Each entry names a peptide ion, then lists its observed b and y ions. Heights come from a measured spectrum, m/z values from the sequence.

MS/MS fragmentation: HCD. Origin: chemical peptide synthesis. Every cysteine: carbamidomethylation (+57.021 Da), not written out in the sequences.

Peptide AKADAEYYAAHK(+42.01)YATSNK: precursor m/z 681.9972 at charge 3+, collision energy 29
147.113 6 y(1)
200.139 23 b(2)
261.156 7 y(2)
271.176 6 b(3)
348.188 7 y(3)
386.203 7 b(4)
449.235 7 y(4)
457.241 1 b(5)
495.754 9 y(8)^2
520.273 7 y(5)
531.272 3 y(9)^2
566.791 5 y(10)^2
586.283 1 b(6)
596.275 1 b(11)^2
648.323 8 y(11)^2
683.336 13 y(6)
729.854 14 y(12)^2
749.346 4 b(7)
762.859 4 b(13)^2
794.376 10 y(13)^2
798.378 4 b(14)^2
829.894 19 y(14)^2
848.902 3 b(15)^2
853.441 13 y(7)
887.408 32 y(15)^2
892.418 3 b(16)^2
912.410 3 b(8)
922.926 100 y(16)^2
949.439 3 b(17)^2
983.447 3 b(9)
990.500 12 y(8)
1054.484 5 b(10)
1061.537 11 y(9)
1132.575 10 y(10)
1295.638 5 y(11)
1458.701 3 y(12)

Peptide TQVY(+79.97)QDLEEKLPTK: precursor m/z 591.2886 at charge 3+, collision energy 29
147.113 7 y(1)
230.114 38 b(2)
248.160 3 y(2)
329.182 6 b(3)
345.213 28 y(3)
358.221 2 y(6)^2
422.742 2 y(7)^2
458.297 8 y(4)
479.284 14 y(8)^2
536.798 3 y(9)^2
572.212 4 b(4)
586.392 6 y(5)
600.827 5 y(10)^2
715.435 13 y(6)
722.342 39 y(11)^2
771.876 100 y(12)^2
815.297 12 b(6)
835.905 1 y(13)^2
844.477 12 y(7)
928.381 1 b(7)
957.562 5 y(8)
1072.589 6 y(9)
1200.647 3 y(10)

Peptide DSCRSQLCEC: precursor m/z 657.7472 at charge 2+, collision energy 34
179.048 100 y(1)
203.066 3 b(2)
308.091 18 y(2)
363.097 1 b(3)
367.648 5 b(6)^2
424.190 5 b(7)^2
468.122 23 y(3)
504.205 2 b(8)^2
519.198 11 b(4)
581.206 2 y(4)
606.230 8 b(5)
734.289 37 b(6)
847.373 38 b(7)
952.398 3 y(7)
1007.403 18 b(8)
1112.428 2 y(8)
1136.446 14 b(9)

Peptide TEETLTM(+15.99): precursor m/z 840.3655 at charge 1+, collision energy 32
166.053 40 y(1)
231.098 54 b(2)
267.101 100 y(2)
360.140 35 b(3)
380.185 18 y(3)
461.188 36 b(4)
481.233 7 y(4)
574.272 11 b(5)
675.320 5 b(6)

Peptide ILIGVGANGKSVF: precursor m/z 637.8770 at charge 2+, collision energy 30
166.086 23 y(1)
227.175 100 b(2)
265.155 4 y(2)
340.259 8 b(3)
397.281 14 b(4)
439.740 4 y(9)^2
480.282 3 y(4)
496.349 7 b(5)
505.803 3 b(11)^2
524.793 12 y(11)^2
537.303 9 y(5)
553.371 1 b(6)
581.335 1 y(12)^2
651.346 11 y(6)
722.383 8 y(7)
779.405 51 y(8)
878.473 9 y(9)
923.567 2 b(10)
935.495 47 y(10)
1010.599 9 b(11)
1048.579 26 y(11)
1109.668 3 b(12)
1161.663 3 y(12)

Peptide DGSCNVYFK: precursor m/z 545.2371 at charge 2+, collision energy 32
147.113 83 y(1)
173.056 46 b(2)
260.088 15 b(3)
294.181 100 y(2)
415.697 15 y(6)^2
420.118 2 b(4)
457.245 99 y(3)
459.213 14 y(7)^2
534.161 3 b(5)
556.313 31 y(4)
670.356 73 y(5)
796.293 3 b(7)
830.387 77 y(6)
917.419 32 y(7)
974.440 4 y(8)

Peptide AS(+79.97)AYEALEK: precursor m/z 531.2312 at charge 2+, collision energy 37
147.113 46 y(1)
239.043 7 b(2)
276.155 56 y(2)
376.695 13 y(6)^2
389.239 55 y(3)
460.277 98 y(4)
589.319 100 y(5)
752.383 80 y(6)
823.420 12 y(7)

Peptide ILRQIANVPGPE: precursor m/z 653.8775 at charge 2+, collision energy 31
148.060 5 y(1)
245.113 54 y(2)
302.135 15 y(3)
383.277 2 b(3)
399.187 100 y(4)
405.253 2 b(7)^2
454.787 2 b(8)^2
498.256 5 y(5)
511.335 1 b(4)
624.419 4 b(5)
695.456 3 b(6)
809.499 14 b(7)
908.568 69 b(8)
1062.642 12 b(10)

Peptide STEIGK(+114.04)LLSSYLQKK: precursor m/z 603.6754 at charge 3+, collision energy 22
189.087 19 b(2)
318.130 12 b(3)
383.727 1 y(6)^2
427.243 4 y(7)^2
431.214 6 b(4)
478.774 1 b(8)^2
483.785 3 y(8)^2
516.350 2 y(4)
522.290 3 b(9)^2
540.327 2 y(9)^2
661.396 4 y(10)^2
679.414 2 y(5)
689.906 57 y(11)^2
730.373 1 b(6)
746.448 45 y(12)^2
766.446 3 y(6)
810.970 100 y(13)^2
843.457 3 b(7)
853.478 8 y(7)
861.493 3 y(14)^2
956.541 2 b(8)
966.562 2 y(8)
1043.573 1 b(9)

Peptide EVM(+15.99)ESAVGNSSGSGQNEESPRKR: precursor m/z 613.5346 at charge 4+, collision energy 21
477.903 11 y(13)^3
506.913 16 y(14)^3
544.928 5 y(15)^3
563.935 26 y(16)^3
596.958 11 y(17)^3
600.808 26 y(10)^2
644.324 26 y(11)^2
663.265 11 b(6)
672.834 100 y(12)^2
716.350 79 y(13)^2
741.673 16 y(21)^3
759.866 32 y(14)^2
762.334 21 b(7)
816.888 5 y(15)^2
819.355 11 b(8)
845.399 21 y(16)^2